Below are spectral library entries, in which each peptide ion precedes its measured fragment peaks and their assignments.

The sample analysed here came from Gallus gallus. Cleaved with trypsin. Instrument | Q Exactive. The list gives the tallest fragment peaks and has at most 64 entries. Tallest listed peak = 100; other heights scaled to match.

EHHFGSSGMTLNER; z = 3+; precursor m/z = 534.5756
102.055 9 a1
104.053 51 immonium M
110.072 42 immonium H
113.071 8
120.081 34 immonium F
130.082 9
136.076 11
143.112 7
147.105 18
159.104 13
167.056 7
175.119 55 y1
183.099 5
185.163 6
187.136 29
205.095 5
213.155 16
215.128 12
223.106 5
226.116 7
233.119 7
244.144 21
267.109 16 b2
271.175 10
275.147 5
285.131 10
295.628 6 b5-H2O^2
299.067 25
304.154 15
325.145 6
330.138 9
339.143 7 b6-H2O^2
364.648 8
373.656 9
386.157 28 b3-H2O
401.177 14 y3-NH3
404.168 25 b3
411.172 13 b8-H2O^2
415.041 9
418.205 63 y3
429.180 5
447.697 5
488.743 7
497.252 7
512.261 7
517.295 7
519.272 5
525.269 12
531.289 62 y4
551.236 7 b4
555.230 5
590.251 11 b5-H2O
608.254 6 b5
632.337 100 y5
659.271 5
721.272 7
745.354 5
763.378 16 y6
792.316 9
803.312 9
820.371 26
839.341 18 b8
907.427 6 y8
970.385 6 b9
Probability correct: 0.99

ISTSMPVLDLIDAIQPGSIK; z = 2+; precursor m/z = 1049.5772
104.053 8 immonium M
147.113 4 y1
169.134 19 int PV-CO
171.076 7 int ST-H2O
173.125 4
183.122 5
189.086 5 int ST
197.128 21 int PV
201.120 14 b2
219.087 6
240.097 6
242.127 5
258.109 14 int STS-H2O
266.148 4
276.119 7 int STS
284.158 11 b3-H2O
300.154 4 int IDA
302.133 7
310.212 13 int PVL
314.158 6
327.185 7
337.187 4
340.184 6
342.201 5 int LDL
353.178 15
355.198 5 int PGSI
361.165 6
371.184 24
379.194 4
383.175 5
389.163 27
397.212 5
407.175 14
425.238 35 int PVLD
444.245 20
466.211 3
484.229 10
492.266 5
501.302 100 y5
510.313 7
520.256 8
528.268 8
538.324 18 int PVLDL
612.336 23 y6-NH3
629.362 19 y6
641.352 9
651.409 10 int PVLDLI
724.389 4
742.446 10 y7
754.431 3
766.435 10
789.960 10 y15^2
813.483 20 y8
837.471 15
928.509 32 y9
950.556 11
1041.593 22 y10
1078.614 11
1154.678 17 y11
1269.705 26 y12
1382.788 23 y13
1481.856 7 y14
1560.887 4 y15-H2O
1578.909 76 y15
Probability correct: 0.99

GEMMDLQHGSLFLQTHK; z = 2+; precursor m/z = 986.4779
101.078 8
104.053 20 immonium M
110.072 63 immonium H
129.097 12
147.113 8 y1
175.119 10
185.125 8
187.076 16
239.114 16 int TH
251.151 8
266.159 15 y2-H2O
284.172 28 y2
303.178 59
318.112 25 b3
350.208 8
355.198 17
373.205 15
378.117 16 int MMD
385.218 21 y3
458.297 8
468.281 8
486.291 12
513.277 12 y4
546.211 8
564.181 10 b5
584.316 14 y10^2
626.366 13 y5
639.336 8 y11-H2O^2
659.329 9
677.286 12
693.844 51
704.396 11
722.420 27
743.371 12
773.429 13 y6
783.416 8
835.506 19
884.462 9
893.448 18 y15^2
914.390 11 a8
922.428 10
942.379 15 b8
950.471 19
968.467 10
973.548 8 y8
977.477 35 prec-H2O^2
1012.548 8 y9-H2O
1021.552 8
1030.568 44 y9
1079.509 8
1086.428 7 b10
1136.533 100
1167.628 47 y10
1199.517 11 b11
1249.619 60
1278.667 14 y11-NH3
1295.690 9 y11
1346.581 14 b12
1386.678 79
1459.665 13 b13
1485.744 24
1523.792 9 y13
1587.731 13 b14
1669.801 10
Probability correct: 0.99

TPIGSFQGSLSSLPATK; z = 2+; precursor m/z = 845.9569
101.071 15 immonium Q
102.051 4
110.072 26
120.081 25 immonium F
129.097 23
130.082 5
136.076 26
141.102 5 int PA-CO
147.113 15 y1
157.089 6
159.084 10
169.097 12 int PA
171.113 31 a2
175.119 18
183.142 20
185.135 9
197.128 8
199.115 32
201.123 7 int SL
203.592 3
209.105 4
211.144 10 int PI
213.160 4
215.129 9
219.112 3
223.156 8
233.165 4
242.150 5
244.131 12
248.160 24 y2
251.150 11
258.145 4 int IGS
268.166 9 int PIG
270.145 19 int PAT
276.134 4 int FQ
294.183 4 b3-H2O
312.192 15 b3
319.197 5 y3
337.187 5
339.203 9
351.205 5 b4-H2O
355.197 5 int PIGS
360.159 7
362.181 8
364.160 3
369.213 12 b4
398.240 7 y4-H2O
416.251 100 y4
438.233 9 b5-H2O
445.247 4
473.243 10
488.329 4
499.293 8
529.334 6 y5
585.309 10 b6-H2O
616.367 9 y6
703.397 12 y7
795.429 26 y16^2
836.430 13
960.536 35 y10
1235.646 14
1322.677 9
1379.716 41 y14
1492.788 10 y15
Probability correct: 0.99